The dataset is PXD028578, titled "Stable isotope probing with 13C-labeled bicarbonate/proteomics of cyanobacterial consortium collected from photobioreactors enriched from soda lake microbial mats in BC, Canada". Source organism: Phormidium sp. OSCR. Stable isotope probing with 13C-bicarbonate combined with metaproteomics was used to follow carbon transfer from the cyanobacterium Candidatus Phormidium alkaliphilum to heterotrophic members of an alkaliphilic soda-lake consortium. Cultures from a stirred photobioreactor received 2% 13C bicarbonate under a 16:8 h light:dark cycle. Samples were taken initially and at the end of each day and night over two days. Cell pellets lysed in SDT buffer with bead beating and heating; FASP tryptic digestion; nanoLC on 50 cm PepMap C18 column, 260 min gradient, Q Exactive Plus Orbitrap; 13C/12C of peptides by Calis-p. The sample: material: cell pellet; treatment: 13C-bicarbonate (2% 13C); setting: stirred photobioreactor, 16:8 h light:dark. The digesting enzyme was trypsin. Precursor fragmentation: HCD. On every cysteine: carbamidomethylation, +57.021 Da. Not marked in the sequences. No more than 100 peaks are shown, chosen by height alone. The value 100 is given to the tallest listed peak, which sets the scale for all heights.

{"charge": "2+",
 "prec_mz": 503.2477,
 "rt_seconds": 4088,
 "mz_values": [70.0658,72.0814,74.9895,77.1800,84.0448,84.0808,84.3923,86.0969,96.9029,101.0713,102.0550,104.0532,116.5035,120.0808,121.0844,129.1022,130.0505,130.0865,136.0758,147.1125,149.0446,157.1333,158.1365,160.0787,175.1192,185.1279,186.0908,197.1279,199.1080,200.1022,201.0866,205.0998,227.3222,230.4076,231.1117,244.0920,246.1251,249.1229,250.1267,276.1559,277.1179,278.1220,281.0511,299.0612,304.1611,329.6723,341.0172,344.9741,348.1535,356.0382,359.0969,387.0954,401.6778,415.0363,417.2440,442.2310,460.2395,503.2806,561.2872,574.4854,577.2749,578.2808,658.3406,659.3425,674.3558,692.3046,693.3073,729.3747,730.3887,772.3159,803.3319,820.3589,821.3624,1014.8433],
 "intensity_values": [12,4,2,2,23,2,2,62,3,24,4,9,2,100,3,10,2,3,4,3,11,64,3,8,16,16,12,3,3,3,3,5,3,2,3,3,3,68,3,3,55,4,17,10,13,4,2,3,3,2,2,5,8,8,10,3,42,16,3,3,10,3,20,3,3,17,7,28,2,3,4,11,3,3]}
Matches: {"FEAPTPSEK": "99%"}
Chemical formula: C45H68N10O16
Monoisotopic mass: 1004.4815 Da
Matched intensity: 48%
Cleavages seen: 6 of 8
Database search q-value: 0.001
Measured neutral mass: 1004.481 Da
Peptide ends: one end was not made by the enzyme
Order not fixed by the main ion series: F1-E2, P6-S7
Matched peaks: 147.1125 y1 +K, 276.1559 y2 +E, 460.2395 y4 +PS, 561.2872 y5 +T, 658.3406 y6 +P, 329.6723 y6 2+, 729.3747 y7 +A, 277.1179 b2 +FE, 348.1535 b3 +A, 129.1022 y1-H2O, 130.0865 y1-NH3, 442.2310 y4-H2O, 249.1229 a2, 199.1080 PT internal, 201.0866 EA internal, 70.0658 imm. P, 84.0448 imm. E-H2O, 84.0808 imm. K-NH3, 102.0550 imm. E, 120.0808 imm. F, 121.0844 imm. F 13C, 250.1267 a2 13C, 278.1220 b2 13C, 659.3425 y6 13C